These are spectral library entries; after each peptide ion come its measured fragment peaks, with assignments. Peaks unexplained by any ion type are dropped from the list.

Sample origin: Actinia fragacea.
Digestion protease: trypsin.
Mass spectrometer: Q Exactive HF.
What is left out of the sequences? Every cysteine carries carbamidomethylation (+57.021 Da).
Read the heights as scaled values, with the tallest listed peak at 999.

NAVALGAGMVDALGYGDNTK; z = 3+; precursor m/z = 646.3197
104.053 286 Imm-M
129.102 257 y1-18
136.075 350 Imm-Y
147.112 180 y1
158.092 254 a2
186.087 344 b2
242.149 134 int AVA
285.155 417 b3
356.191 225 b4
362.203 141 y3
534.249 380 y5
637.332 124 b8-17
654.354 180 b8
697.313 266 y6
754.334 999 y7
867.417 254 y8
938.452 129 y9
1053.483 274 y10
Match confidence: 99%

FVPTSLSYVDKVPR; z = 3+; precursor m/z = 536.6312
120.081 999 Imm-F
136.075 244 Imm-Y
171.112 175 int PT-28
175.118 95 y1
199.107 115 int PT
201.123 178 int SL
219.148 443 a2
272.171 139 y2
454.583 158 y12^3+
499.333 155 y4
582.322 185 y10^2+
614.358 162 y5
632.846 198 y11^2+
681.371 208 y12^2+
713.427 118 y6
732.385 667 b7
876.491 117 y7
963.522 226 y8
1163.638 102 y10
Match confidence: 99%

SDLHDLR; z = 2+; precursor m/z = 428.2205
110.071 522 Imm-H
158.092 75 y1-17
175.071 140 a2
175.118 344 y1
203.066 215 b2
251.149 114 int LH
253.092 168 int HD
270.647 767 y4^2+
288.202 999 y2
327.189 311 y5^2+
366.175 96 int DLH
384.700 75 y6^2+
403.229 460 y3
419.214 75 precursor-18^2+
540.287 541 y4
568.234 131 b5
653.371 195 y5
Match confidence: 98%

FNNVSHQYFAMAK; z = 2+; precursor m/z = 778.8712
104.053 249 Imm-M
110.071 179 Imm-H
120.081 879 Imm-F
129.102 801 y1-18
130.086 389 y1-17
136.075 276 Imm-Y
147.112 771 y1
200.139 203 y2-18
218.149 745 y2
262.118 980 b2
349.189 325 y3
376.159 610 b3
420.226 327 y4
567.295 160 y5
648.312 176 y11^2+
699.317 157 b6
730.356 247 y6
770.349 249 precursor-17^2+
827.374 246 b7
858.410 353 y7
990.436 337 b8
995.468 306 y8
1082.505 999 y9
1137.506 201 b9
1181.571 154 y10
1208.545 528 b10
1339.583 242 b11
Match confidence: 99%

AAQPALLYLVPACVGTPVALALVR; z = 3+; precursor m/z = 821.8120
101.071 305 Imm-Q
136.075 110 Imm-Y
143.081 112 b2
169.096 195 int PA
175.118 100 y1
271.139 125 b3
277.154 147 int LY
282.180 190 int PAL
329.127 326 int PAC
390.237 106 int LLY
395.264 138 int PALL
419.777 113 y8^2+
428.194 155 int VPAC
552.311 117 b6
558.326 167 int PALLY
642.427 200 y6
665.395 160 b7
671.410 243 int PALLYL
703.399 208 y14-18^2+
712.404 197 y14^2+
828.460 151 b8
838.547 999 y8
939.595 162 y9
941.539 139 b9
978.605 136 y10-18
996.616 745 y10
1040.610 144 b10
1095.685 195 y11
1255.711 124 y12
1405.793 177 y14-18
1423.803 467 y14
Match confidence: 99%